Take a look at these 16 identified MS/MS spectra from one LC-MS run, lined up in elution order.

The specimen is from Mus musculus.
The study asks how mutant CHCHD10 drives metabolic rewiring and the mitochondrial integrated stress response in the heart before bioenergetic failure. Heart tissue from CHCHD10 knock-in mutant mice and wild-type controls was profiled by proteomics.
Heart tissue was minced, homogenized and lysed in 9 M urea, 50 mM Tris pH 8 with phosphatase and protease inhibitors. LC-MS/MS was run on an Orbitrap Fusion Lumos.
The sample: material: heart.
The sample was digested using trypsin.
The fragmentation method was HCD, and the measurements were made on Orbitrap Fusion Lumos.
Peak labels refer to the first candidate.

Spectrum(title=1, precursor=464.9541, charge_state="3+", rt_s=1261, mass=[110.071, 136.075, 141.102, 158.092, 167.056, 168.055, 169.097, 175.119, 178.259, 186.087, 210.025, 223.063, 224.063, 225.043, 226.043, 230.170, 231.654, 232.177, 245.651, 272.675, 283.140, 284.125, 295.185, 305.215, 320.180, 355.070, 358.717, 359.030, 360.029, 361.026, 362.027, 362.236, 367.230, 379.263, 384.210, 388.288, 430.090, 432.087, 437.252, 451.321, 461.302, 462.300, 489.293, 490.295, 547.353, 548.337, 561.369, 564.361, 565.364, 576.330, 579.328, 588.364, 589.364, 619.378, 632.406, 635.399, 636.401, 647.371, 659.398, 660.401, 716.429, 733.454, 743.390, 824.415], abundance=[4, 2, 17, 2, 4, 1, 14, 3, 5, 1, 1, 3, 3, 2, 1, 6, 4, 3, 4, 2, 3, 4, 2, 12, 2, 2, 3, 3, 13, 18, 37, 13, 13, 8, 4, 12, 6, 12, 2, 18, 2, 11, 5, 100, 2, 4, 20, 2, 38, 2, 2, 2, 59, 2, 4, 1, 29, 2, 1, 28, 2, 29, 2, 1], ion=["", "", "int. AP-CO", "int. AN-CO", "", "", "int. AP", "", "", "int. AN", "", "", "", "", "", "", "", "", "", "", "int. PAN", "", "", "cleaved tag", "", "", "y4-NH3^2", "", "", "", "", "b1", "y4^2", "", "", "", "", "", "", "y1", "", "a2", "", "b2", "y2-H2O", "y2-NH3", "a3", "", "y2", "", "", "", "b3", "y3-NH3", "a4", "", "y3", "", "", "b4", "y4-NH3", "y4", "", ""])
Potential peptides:
1. [TMTpro]-GQVAPANK[TMTpro] (0.99)

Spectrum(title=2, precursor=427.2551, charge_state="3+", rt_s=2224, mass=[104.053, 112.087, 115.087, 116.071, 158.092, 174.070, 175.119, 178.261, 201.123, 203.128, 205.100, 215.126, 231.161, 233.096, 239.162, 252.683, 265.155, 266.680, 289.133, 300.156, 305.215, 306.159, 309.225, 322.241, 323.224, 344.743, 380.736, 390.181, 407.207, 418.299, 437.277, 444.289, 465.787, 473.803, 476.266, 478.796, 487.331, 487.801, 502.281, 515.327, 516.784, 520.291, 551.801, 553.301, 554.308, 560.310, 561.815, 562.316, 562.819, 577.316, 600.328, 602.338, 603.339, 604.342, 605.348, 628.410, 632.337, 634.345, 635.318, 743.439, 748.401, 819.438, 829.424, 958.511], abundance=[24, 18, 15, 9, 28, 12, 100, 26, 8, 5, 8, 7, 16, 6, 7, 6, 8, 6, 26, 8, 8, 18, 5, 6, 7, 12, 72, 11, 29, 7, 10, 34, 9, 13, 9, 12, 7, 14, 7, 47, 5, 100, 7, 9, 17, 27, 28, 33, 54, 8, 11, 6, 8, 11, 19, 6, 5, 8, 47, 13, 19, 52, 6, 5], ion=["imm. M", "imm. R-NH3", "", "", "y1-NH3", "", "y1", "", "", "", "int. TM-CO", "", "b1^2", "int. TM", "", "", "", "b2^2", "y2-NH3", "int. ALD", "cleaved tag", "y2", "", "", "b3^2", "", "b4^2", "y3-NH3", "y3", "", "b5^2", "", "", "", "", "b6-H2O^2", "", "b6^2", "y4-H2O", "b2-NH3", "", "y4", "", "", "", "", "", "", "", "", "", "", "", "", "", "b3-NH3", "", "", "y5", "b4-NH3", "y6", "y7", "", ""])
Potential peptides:
1. [TMTpro]-RALDLTMR (0.99)

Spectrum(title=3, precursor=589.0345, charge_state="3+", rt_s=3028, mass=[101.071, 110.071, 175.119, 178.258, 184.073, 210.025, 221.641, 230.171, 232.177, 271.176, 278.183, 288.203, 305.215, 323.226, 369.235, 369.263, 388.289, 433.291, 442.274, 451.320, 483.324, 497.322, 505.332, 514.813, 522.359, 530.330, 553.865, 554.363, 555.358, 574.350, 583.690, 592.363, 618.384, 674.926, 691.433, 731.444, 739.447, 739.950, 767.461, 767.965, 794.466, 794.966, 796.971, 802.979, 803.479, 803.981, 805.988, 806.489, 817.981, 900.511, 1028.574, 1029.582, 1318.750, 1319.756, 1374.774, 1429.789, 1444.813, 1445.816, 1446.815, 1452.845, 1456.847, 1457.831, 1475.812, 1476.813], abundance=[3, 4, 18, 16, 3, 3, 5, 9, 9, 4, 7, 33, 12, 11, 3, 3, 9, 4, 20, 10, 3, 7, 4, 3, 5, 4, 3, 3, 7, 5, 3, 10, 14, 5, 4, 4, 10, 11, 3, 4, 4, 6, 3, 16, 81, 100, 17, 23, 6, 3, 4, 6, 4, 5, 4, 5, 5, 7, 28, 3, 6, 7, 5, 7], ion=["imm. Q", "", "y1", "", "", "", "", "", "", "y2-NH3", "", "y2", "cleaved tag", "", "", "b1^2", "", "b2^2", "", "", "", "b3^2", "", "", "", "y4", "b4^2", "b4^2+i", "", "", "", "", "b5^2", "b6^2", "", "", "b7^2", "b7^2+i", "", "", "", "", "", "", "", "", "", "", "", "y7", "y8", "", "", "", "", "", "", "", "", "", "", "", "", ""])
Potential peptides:
1. [TMTpro]-K[TMTpro]QQLEIELR (0.99)

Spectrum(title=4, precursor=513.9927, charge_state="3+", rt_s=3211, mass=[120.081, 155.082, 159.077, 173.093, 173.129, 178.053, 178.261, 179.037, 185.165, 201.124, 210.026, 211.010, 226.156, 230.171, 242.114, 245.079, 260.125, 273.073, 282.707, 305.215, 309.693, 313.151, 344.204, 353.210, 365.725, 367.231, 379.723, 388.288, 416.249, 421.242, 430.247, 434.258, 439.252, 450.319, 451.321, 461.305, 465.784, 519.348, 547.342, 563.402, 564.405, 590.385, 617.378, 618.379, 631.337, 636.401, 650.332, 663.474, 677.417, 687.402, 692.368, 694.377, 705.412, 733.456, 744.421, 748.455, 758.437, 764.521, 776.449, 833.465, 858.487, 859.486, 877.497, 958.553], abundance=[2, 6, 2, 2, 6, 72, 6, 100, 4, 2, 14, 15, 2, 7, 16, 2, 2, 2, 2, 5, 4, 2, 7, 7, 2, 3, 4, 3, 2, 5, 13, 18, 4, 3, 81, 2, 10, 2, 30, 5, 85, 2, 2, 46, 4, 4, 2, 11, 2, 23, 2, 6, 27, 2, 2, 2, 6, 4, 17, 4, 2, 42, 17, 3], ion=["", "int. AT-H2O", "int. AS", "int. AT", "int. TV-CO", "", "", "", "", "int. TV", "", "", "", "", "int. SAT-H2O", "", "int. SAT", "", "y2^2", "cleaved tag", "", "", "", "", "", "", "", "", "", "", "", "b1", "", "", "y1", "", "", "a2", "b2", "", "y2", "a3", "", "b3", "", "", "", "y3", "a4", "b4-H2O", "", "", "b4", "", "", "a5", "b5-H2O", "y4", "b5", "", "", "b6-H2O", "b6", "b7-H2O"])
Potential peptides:
1. [TMTpro]-ELASATVIK[TMTpro] (0.99)

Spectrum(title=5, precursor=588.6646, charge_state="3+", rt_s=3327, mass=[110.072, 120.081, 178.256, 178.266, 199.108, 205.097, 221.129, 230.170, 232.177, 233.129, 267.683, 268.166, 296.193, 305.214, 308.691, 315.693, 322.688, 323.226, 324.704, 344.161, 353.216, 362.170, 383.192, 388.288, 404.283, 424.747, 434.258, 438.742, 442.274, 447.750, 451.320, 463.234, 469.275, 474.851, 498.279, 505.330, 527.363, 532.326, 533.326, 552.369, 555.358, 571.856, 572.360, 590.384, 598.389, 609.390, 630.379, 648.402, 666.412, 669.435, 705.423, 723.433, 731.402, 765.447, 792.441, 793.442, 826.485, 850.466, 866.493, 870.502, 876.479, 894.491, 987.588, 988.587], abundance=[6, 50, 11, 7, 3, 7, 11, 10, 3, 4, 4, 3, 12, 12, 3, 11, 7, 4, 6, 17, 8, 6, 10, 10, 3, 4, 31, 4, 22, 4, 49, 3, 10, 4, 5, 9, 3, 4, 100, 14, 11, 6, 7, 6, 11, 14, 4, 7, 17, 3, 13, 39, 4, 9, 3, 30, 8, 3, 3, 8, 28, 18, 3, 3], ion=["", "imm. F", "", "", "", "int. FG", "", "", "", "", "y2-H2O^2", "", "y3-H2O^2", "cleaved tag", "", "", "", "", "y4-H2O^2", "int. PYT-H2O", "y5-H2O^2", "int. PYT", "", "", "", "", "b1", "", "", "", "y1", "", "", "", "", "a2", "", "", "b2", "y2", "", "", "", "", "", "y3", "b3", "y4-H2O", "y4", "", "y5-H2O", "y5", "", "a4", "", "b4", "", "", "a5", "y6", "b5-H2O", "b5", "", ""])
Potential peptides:
1. [TMTpro]-EVPYTFGGGTK[TMTpro] (0.99)

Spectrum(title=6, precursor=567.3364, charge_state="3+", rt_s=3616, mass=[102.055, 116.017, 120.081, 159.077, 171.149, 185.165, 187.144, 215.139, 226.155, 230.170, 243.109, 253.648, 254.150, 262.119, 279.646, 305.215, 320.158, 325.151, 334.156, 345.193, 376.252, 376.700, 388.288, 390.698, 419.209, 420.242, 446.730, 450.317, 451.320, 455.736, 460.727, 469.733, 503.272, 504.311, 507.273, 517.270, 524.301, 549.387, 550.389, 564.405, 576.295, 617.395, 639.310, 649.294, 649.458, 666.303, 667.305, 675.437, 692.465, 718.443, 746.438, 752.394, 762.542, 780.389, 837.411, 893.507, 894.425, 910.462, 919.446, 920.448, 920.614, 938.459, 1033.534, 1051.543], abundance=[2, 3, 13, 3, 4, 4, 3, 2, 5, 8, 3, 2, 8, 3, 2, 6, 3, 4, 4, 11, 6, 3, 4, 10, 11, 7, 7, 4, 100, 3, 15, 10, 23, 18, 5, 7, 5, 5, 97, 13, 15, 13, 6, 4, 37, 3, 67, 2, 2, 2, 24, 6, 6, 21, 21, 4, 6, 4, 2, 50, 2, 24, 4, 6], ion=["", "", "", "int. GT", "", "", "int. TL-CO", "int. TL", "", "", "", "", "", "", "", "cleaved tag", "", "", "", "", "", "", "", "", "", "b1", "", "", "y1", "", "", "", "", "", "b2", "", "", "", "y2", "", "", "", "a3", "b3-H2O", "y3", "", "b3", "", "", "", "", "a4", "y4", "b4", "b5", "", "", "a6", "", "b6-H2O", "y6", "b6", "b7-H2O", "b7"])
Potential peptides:
1. [TMTpro]-DSC[Carbamidomethyl]IGTLVVK[TMTpro] (0.99)
Probable second peptide in the scan: [TMTpro]-AQLEFNQIK[TMTpro] [z=3] - b2 504.311, y2 564.405, b3 617.395, y3 692.465, b4 746.438, b5 893.507

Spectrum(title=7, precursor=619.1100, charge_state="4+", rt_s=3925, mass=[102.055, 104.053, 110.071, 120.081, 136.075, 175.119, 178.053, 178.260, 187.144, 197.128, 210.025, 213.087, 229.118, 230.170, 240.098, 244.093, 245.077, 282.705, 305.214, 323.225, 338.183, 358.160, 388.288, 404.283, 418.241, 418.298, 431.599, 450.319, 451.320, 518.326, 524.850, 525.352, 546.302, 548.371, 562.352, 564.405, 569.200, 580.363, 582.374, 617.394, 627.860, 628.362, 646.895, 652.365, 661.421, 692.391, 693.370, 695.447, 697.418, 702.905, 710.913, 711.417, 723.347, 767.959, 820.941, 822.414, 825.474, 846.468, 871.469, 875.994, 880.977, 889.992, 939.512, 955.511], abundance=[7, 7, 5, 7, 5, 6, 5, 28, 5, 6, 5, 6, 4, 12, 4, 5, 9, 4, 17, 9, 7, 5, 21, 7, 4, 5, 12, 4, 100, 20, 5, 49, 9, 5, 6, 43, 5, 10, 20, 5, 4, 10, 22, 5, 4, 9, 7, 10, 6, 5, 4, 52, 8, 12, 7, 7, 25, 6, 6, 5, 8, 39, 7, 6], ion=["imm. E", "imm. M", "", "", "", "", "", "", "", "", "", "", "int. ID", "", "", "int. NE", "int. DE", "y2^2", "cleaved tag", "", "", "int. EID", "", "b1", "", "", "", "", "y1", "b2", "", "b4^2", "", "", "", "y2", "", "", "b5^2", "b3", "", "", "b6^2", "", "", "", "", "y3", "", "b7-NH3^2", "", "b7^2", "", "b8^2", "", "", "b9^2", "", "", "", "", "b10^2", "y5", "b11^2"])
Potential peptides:
1. [TMTpro]-VNVK[TMTpro]NEEIDEMIK[TMTpro] (0.99)

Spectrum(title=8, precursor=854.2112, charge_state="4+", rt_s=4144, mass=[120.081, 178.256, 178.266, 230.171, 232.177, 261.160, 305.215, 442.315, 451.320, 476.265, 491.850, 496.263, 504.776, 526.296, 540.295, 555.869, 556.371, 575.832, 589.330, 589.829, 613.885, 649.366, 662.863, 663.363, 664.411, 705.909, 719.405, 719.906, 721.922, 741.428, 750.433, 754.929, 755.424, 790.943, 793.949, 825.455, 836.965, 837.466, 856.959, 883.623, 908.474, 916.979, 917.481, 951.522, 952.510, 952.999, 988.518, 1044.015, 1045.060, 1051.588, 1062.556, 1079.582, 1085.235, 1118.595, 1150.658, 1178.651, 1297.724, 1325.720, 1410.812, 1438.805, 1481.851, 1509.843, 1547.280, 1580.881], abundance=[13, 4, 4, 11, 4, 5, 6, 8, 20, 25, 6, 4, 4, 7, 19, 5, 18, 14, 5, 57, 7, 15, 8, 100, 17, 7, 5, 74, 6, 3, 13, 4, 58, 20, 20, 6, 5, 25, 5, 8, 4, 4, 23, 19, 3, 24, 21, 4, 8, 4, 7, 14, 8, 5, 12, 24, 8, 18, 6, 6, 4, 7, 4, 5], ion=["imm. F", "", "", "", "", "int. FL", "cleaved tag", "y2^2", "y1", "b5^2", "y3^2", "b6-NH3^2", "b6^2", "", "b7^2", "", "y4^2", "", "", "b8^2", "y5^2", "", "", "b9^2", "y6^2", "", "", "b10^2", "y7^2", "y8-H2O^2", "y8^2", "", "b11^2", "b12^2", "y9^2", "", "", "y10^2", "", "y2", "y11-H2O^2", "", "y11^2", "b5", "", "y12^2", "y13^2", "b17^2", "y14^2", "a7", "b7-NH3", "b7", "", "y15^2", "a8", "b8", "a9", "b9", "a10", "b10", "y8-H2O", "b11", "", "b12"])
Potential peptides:
1. [TMTpro]-VRFEDGAVFLAAC[Carbamidomethyl]SSGDTDEVK[TMTpro]K[TMTpro] (0.99)

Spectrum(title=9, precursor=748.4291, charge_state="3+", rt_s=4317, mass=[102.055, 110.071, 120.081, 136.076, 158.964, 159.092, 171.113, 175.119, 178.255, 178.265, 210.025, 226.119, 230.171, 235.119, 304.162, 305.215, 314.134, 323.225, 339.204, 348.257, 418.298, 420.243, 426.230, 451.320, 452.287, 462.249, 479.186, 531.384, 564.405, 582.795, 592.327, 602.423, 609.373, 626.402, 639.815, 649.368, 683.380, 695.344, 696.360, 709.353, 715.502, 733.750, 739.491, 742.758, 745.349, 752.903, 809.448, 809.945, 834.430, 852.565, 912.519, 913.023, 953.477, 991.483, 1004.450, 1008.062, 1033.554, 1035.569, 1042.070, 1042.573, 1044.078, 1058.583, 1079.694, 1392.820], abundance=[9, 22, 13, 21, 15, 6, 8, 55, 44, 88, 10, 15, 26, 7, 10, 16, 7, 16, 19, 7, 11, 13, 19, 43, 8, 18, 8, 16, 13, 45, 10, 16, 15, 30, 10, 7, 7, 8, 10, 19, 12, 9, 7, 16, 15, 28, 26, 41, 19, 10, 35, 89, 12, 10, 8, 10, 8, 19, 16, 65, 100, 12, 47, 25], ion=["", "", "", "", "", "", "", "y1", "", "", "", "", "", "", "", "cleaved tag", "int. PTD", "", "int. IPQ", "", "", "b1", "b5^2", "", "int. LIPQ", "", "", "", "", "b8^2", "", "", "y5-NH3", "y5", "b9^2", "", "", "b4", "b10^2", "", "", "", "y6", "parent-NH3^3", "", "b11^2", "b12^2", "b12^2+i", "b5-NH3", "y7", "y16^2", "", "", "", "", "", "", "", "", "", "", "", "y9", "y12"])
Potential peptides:
1. [TMTpro]-DSTSRPTDNILIPQLIR (0.99)

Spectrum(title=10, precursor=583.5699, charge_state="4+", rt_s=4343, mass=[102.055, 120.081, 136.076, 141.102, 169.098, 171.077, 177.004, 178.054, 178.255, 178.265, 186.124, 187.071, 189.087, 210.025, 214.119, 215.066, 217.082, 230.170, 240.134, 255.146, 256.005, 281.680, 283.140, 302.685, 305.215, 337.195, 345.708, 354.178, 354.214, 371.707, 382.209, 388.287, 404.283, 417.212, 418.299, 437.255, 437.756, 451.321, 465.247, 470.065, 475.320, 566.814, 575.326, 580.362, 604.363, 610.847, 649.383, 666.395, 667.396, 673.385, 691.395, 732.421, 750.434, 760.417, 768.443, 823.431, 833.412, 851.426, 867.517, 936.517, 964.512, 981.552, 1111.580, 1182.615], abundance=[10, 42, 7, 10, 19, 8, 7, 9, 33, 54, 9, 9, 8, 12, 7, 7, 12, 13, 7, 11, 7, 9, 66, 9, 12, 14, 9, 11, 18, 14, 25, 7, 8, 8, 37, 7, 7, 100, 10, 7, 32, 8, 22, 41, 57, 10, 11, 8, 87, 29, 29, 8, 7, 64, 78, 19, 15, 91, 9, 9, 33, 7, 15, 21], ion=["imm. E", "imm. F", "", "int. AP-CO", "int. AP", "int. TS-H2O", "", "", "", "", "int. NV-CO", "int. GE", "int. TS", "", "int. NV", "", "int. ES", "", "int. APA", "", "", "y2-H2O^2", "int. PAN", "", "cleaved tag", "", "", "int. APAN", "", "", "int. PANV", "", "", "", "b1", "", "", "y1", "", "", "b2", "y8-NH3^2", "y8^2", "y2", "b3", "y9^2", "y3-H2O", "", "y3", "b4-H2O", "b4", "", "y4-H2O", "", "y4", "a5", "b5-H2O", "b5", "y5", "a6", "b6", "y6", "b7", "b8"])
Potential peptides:
1. [TMTpro]-LGESC[Carbamidomethyl]IFAPANVTSEK[TMTpro] (0.99)

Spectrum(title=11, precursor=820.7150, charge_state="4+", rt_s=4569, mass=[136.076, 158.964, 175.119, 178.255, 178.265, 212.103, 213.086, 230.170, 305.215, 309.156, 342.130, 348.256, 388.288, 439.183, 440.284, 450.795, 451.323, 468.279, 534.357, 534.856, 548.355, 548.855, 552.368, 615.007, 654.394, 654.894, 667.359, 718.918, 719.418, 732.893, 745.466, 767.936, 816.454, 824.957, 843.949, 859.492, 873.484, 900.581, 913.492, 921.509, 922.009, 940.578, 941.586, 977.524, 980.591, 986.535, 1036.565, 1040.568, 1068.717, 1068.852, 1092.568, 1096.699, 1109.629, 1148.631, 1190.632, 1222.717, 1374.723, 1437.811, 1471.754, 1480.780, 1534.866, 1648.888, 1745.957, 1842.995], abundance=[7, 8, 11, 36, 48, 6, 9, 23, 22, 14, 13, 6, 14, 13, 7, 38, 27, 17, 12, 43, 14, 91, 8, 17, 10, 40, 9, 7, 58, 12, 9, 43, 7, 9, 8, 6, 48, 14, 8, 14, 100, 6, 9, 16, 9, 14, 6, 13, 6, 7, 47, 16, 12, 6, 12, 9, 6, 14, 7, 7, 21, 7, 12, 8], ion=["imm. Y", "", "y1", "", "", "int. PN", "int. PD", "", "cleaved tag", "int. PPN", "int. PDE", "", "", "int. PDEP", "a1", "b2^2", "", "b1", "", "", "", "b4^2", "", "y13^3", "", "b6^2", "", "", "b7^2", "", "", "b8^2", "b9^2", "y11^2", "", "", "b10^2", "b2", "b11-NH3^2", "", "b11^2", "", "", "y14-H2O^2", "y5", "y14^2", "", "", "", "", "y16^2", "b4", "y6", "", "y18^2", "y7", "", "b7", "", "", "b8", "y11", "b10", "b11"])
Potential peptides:
1. [TMTpro]-YK[TMTpro]PVPDEPPNPTNIEEMLK[TMTpro]R (0.99)

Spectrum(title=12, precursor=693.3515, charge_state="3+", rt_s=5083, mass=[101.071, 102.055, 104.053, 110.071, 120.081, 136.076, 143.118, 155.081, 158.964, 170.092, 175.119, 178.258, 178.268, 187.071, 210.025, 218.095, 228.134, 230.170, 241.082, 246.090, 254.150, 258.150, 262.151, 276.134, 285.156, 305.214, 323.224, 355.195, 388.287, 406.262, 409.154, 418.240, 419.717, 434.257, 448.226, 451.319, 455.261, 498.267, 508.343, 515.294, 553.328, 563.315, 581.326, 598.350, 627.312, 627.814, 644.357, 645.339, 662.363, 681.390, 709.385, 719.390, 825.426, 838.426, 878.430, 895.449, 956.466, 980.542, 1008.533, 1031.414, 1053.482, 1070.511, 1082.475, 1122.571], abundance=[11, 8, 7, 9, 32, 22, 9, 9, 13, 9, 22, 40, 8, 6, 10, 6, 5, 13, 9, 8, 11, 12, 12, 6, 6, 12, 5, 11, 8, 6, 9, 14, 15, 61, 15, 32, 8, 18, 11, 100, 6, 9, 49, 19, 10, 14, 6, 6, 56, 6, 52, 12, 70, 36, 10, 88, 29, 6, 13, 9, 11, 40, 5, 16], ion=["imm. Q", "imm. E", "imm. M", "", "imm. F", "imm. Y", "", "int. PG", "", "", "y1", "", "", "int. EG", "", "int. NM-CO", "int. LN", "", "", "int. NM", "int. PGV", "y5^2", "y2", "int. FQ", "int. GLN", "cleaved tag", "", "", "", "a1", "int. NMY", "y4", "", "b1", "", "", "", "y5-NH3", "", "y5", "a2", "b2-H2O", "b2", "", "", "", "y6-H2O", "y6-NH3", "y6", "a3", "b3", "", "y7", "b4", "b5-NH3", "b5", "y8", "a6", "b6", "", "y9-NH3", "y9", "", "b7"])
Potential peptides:
1. [TMTpro]-EFQEGLNMYFPGVSR (0.99)

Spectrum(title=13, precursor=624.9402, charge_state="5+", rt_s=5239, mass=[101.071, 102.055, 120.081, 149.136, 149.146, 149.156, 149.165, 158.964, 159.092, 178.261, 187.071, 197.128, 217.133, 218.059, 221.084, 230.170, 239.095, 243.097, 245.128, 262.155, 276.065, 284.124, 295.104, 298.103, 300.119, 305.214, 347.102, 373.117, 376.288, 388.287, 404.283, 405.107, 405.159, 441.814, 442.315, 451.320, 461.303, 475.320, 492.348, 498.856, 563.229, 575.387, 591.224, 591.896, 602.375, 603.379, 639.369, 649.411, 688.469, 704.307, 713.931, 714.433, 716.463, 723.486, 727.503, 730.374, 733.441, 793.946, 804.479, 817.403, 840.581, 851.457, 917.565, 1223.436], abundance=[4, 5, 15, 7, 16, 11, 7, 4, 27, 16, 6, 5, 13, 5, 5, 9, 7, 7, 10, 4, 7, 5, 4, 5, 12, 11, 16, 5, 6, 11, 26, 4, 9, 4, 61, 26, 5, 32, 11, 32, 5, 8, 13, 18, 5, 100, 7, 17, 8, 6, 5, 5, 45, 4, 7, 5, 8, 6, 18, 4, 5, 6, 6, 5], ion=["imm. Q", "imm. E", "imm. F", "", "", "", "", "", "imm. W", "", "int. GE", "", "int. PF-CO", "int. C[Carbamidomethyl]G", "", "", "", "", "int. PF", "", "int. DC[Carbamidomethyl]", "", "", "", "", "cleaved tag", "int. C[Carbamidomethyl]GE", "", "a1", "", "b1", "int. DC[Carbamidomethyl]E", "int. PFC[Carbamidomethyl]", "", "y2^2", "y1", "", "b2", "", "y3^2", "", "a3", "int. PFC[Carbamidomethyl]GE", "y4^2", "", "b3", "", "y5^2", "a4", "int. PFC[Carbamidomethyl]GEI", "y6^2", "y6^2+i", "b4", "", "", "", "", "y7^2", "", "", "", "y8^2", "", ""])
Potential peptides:
1. [TMTpro]-VAQIPFC[Carbamidomethyl]GEIDC[Carbamidomethyl]EDWIK[TMTpro]K[TMTpro] (0.99)

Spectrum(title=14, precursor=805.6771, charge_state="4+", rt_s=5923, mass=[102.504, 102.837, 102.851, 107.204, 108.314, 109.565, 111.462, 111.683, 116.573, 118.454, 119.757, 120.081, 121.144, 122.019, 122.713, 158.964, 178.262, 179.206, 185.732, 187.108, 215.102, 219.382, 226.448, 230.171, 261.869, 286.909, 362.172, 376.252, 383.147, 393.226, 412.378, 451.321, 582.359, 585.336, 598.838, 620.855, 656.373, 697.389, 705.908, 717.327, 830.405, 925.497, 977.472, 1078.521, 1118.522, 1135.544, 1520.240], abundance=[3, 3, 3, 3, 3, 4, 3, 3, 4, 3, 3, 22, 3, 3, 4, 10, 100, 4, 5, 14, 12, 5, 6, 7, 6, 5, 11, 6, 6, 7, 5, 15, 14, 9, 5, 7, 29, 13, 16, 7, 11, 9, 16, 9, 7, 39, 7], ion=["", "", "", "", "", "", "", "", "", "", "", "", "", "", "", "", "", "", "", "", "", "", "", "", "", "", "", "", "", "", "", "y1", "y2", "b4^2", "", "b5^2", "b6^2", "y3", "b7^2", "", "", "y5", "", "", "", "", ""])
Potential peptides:
1. [TMTpro]-MK[TMTpro]DWAAVLGEADDGNLDLDMK[TMTpro] (0.90)

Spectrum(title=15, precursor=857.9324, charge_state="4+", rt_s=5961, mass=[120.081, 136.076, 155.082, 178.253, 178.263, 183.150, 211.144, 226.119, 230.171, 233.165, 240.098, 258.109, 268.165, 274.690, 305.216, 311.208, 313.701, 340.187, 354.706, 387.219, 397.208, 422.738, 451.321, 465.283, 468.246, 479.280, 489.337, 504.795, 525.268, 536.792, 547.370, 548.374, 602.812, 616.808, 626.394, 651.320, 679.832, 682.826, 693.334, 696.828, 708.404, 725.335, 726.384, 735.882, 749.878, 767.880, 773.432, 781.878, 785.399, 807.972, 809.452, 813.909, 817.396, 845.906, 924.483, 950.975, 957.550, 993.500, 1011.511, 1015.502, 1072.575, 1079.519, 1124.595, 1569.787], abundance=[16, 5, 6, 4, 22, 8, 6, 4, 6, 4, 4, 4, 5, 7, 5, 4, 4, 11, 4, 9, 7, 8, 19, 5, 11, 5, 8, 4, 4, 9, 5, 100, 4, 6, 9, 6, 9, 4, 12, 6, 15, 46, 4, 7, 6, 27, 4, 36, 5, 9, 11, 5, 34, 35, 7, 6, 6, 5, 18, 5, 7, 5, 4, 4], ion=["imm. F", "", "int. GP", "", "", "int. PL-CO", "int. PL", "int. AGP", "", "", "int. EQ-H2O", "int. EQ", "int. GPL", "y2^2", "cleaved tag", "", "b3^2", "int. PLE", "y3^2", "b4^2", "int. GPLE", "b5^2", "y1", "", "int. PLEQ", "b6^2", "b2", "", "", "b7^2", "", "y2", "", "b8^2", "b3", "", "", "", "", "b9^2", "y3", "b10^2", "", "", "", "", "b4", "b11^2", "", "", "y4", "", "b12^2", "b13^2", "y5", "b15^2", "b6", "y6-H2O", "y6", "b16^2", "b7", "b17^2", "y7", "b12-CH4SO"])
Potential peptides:
1. [TMTpro]-AIHM[Oxidation]ALDC[Carbamidomethyl]C[Carbamidomethyl]GIAGPLEQFISDTC[Carbamidomethyl]PK[TMTpro] (0.99)

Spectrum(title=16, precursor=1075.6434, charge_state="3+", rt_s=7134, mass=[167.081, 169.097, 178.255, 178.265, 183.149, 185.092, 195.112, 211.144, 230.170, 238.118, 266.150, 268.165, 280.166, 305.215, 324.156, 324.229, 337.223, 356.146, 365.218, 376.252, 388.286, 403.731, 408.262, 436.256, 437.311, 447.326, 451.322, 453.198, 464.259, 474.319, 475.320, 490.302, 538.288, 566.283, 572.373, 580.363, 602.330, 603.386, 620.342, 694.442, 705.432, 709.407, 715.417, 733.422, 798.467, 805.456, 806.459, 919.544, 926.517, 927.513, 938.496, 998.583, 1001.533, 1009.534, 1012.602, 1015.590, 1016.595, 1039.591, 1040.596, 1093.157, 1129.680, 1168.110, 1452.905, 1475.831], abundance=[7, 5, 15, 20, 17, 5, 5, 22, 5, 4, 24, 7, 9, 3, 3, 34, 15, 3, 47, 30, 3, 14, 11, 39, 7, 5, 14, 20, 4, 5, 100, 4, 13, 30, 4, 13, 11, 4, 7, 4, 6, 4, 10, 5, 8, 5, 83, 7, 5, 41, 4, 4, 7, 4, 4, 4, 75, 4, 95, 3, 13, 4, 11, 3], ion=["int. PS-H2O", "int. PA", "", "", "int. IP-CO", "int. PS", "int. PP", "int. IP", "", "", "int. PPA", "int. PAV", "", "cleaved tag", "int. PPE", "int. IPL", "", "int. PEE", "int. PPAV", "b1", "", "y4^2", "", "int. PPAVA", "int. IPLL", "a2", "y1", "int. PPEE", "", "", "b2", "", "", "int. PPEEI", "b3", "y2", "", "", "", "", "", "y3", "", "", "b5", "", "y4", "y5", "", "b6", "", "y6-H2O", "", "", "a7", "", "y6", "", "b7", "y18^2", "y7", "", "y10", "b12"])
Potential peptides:
1. [TMTpro]-AVPPEEIPPAVAPSIPLLLPLPEEK[TMTpro] (0.99)